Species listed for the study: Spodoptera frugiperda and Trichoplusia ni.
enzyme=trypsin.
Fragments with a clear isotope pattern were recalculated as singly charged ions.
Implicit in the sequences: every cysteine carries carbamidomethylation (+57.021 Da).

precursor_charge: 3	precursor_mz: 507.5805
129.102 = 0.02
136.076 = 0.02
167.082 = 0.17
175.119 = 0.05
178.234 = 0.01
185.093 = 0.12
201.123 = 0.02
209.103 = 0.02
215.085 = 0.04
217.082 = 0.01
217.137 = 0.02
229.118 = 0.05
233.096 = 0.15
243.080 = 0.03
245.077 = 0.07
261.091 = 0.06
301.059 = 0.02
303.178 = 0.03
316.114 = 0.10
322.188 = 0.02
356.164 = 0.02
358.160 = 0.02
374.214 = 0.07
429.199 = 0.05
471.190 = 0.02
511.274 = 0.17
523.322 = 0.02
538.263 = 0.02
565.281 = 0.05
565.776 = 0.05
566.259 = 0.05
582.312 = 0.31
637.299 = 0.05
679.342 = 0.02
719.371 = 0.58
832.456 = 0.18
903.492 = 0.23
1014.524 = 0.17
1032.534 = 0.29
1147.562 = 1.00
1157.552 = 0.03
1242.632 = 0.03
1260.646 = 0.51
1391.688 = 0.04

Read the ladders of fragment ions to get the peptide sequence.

The neutral mass of the precursor (m/z 507.5805, 3+) is 1519.720 Da.

y ladder as read from the C-terminus, with water plus a proton (19.018) as the base:
y1 175.119: +156.101 = R
y2 303.178: +128.059 = Q
y3 374.214: +71.036 = A
y4 511.274: +137.060 = H
y5 582.312: +71.038 = A
y6 719.371: +137.059 = H
y7 832.456: +113.085 = L/I
y8 903.492: +71.036 = A
y9 1032.534: +129.042 = E
y10 1147.562: +115.028 = D
y11 1260.646: +113.084 = L/I
y12 1391.688: +131.042 = M
Remaining mass between the last y ion and MH+: 129.04 = E

The assignment is EMIDEALHAHAQR, and calculation gives its mass as 1519.720 Da. The mass differences alone cannot distinguish L from I.

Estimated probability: 99%
Fragment matches: 175.119: y1; 201.123: internal ID-28; 209.103: internal HA; 217.082: internal DE-28; 229.118: internal ID; 233.096: a2; 243.080: b2-18; 245.077: internal DE; 261.091: b2; 303.178: y2; 316.114: internal DEA; 322.188: internal ALH; 356.164: b3-18; 358.160: internal IDE; 374.214: y3; 429.199: internal IDEA; 471.190: b4-18; 511.274: y4; 565.281: y5-17; 565.776: y10-17(2+); 582.312: y5; 719.371: y6; 832.456: y7; 903.492: y8; 1014.524: y9-18; 1032.534: y9; 1147.562: y10; 1242.632: y11-18; 1260.646: y11; 1391.688: y12